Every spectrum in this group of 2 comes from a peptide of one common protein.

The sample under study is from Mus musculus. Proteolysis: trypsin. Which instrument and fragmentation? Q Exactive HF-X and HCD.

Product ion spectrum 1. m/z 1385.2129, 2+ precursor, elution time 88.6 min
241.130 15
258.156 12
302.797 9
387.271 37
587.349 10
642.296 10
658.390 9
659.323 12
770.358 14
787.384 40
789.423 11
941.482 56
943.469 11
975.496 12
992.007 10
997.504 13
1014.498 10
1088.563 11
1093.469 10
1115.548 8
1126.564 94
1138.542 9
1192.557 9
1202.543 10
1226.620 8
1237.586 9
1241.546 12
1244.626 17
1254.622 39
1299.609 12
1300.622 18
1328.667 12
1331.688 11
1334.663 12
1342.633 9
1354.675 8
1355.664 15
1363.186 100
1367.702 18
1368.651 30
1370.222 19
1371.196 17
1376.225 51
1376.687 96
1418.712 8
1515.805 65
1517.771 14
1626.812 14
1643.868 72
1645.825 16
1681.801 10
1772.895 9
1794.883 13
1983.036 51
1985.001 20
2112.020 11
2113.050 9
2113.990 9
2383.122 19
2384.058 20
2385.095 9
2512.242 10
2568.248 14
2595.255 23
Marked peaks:
y3 +VIR 387.271
y5 +AE 587.349
y6 +A 658.390
y7 +M 789.423
y8 +W 975.496
y12 1331.688
y13 +S 1418.712
y14 +P 1515.805
y15 +Q 1643.868
y16 +E 1772.895
y18 +PL 1983.036
y18(2+) 992.007
y23 2512.242
y24(2+) +R 1334.663
b2 +TR 258.156
b6 659.323
b7 +Q 787.384
b9 +PL 997.504
b10 +E 1126.564
b11 +Q 1254.622
b16 1681.801
b17 +L 1794.883
b19 +WM 2112.020
b22 +AAE 2383.122
b24 +VI 2595.255
y15-NH3 1626.812
b2-NH3 241.130
b6-NH3 642.296
b7-NH3 770.358
b11-NH3 1237.586
a11 1226.620
p-H2O(2+) 1376.225
p-NH3(2+) 1376.687
Possible sequences:
* TRWSGAQPLEQPSGSVLWMAAEVIR: 99%

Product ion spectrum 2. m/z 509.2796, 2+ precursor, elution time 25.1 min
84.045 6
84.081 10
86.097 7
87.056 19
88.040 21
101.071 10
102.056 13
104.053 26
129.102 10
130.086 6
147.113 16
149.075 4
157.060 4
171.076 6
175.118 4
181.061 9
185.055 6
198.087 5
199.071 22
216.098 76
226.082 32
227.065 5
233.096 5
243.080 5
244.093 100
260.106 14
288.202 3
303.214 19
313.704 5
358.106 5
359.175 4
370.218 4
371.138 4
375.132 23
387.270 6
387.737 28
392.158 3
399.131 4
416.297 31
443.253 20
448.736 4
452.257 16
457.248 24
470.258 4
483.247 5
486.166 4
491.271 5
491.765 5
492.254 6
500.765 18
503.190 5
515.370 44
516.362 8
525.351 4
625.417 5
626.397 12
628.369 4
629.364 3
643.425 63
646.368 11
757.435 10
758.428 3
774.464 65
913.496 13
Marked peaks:
y1 +K 147.113
y2 +R 303.214
y3 +L 416.297
y4 +V 515.370
y5 +Q 643.425
y6 +M 774.464
y6(2+) 387.737
y7(2+) +E 452.257
b2 +NE 244.093
b3 +M 375.132
b4 +Q 503.190
y1-H2O 129.102
y1-NH3 130.086
y5-NH3 626.397
y5-NH3(2+) 313.704
y6-NH3 757.435
y7-H2O(2+) 443.253
b2-H2O 226.082
b2-NH3 227.065
b3-NH3 358.106
b4-NH3 486.166
a1 87.056
a2 216.098
p-NH3(2+) 500.765
internal MQ 260.106
internal MQV 359.175
Imm-E-H2O 84.045
Imm-K-NH3 84.081
Imm-L/I 86.097
Imm-Q 101.071
Imm-E 102.056
Imm-M 104.053
Possible sequences:
* NEMQVLRK: 99%

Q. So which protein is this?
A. Serine/threonine-protein kinase A-Raf (Araf, P04627).

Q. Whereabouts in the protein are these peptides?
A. NEMQVLRK (351-358), TRWSGAQPLEQPSGSVLWMAAEVIR (453-477).

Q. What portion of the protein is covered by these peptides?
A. Covered residues: 33/604 (5%).